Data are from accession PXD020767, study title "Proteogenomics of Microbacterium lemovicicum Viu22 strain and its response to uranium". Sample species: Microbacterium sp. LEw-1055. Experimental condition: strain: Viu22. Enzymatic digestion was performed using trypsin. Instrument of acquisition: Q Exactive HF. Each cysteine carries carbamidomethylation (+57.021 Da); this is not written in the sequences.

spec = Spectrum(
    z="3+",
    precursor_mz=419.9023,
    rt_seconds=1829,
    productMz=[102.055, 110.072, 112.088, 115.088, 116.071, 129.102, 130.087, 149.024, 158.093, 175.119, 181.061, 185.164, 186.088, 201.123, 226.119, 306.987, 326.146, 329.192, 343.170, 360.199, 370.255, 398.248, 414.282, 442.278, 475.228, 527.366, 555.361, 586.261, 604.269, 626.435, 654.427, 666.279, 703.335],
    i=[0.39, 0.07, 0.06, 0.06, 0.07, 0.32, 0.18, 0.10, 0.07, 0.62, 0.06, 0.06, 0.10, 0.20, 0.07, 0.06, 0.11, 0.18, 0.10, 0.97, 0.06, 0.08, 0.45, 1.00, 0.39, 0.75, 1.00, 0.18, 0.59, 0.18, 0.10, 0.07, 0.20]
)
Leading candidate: RATLLVEDGQR - secure, 99%
PTMs: none
Molecular formula: C52H92N18O18
Cleavages seen: 7 of 10
Order not fixed by the main ion series: R1-T3, G9-Q10
Peak identities:
ion	m/z
y1	175.119
y3	360.199
y4	475.228
y5	604.269
y6	703.335
b3	329.192
b4	442.278
b5	555.361
b6	654.427
y1-NH3	158.093
y3-NH3	343.170
y5-H2O	586.261
a4	414.282
a5	527.366
a6	626.435
int GQ	186.088
imm E	102.055
imm R-NH3	112.088